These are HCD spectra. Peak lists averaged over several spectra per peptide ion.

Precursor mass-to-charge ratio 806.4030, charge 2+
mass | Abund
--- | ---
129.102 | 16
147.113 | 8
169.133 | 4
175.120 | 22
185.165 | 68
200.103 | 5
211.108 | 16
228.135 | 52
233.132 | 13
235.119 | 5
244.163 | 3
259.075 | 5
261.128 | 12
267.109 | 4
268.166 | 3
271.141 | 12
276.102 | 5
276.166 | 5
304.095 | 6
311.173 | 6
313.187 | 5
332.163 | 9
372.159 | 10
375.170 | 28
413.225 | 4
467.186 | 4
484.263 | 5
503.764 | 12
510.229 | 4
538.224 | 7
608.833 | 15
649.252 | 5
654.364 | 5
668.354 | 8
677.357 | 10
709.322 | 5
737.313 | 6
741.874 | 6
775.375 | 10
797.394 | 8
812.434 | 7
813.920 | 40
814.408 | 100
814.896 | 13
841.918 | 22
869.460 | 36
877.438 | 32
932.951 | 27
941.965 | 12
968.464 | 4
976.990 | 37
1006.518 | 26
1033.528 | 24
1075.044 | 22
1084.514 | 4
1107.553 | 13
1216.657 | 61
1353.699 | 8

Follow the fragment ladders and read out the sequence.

Precursor neutral mass is 1610.791 Da (m/z 806.4030, charge state 2+).

y series, read from the C-terminus, beginning at water plus a proton (19.018):
y1 175.120: +156.102 = R
y2 276.166: +101.046 = T
y3 413.225: +137.059 = H
y4 484.263: +71.038 = A
y6 654.364: +170.101 = a gap that fits A + V, or G + L/I (order open)
y8 812.434: +158.070 = a gap that fits A + S, or G + T (order open)
y9 869.460: +57.026 = G
y10 1006.518: +137.058 = H
y12 1216.657: +210.139 = a gap that fits L/I + P (order open)
y13 1353.699: +137.042 = H
Subtract the last y ion from the whole peptide (MH+): 258.10 = possibly E + E

These steps get as far as <gap 258.10>H<gap 210.139>HG<gap 158.070><gap 170.101>AHTR, leaving the gaps open.

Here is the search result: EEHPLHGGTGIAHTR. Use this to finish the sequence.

The gap of 258.10 is EE, calculated 258.085.
The gap of 210.139 is PL, calculated 210.137.
The gap of 158.070 is GT, calculated 158.069.
The gap of 170.101 is GI, calculated 170.106.
The whole peptide comes to 1610.791 Da, against 1610.791 measured.

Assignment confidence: 99%
Fragment matches:
175.120  y1
276.166  y2
413.225  y3
484.263  y4
654.364  y6
812.434  y8
869.460  y9
1006.518  y10
503.764  y10++
1216.657  y12
608.833  y12++
1353.699  y13
677.357  y13++
741.874  y14++
668.354  y13-H2O++
797.394  p-H2O++